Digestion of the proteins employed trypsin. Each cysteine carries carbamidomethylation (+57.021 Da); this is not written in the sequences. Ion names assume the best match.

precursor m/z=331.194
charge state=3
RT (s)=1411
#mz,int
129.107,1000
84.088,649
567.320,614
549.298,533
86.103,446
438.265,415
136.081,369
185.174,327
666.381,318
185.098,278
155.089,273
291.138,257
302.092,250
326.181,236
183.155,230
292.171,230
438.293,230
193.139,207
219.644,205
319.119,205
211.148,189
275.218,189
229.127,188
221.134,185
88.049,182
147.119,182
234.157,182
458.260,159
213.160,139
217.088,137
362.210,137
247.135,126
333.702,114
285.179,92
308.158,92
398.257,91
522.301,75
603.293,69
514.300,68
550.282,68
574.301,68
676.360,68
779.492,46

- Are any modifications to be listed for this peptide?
  Modifications to report: none.

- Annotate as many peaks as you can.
  147.119 y1, 275.218 y2, 438.265 y3, 219.644 y3(2+), 567.320 y4, 666.381 y5, 333.702 y5(2+), 779.492 y6, 326.181 b3, 129.107 y1-H2O, 549.298 y4-H2O, 550.282 y4-NH3, 308.158 b3-H2O, 185.098 a2, 136.081 imm. Y

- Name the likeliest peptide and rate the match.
  DPLVEYKK, probability 99%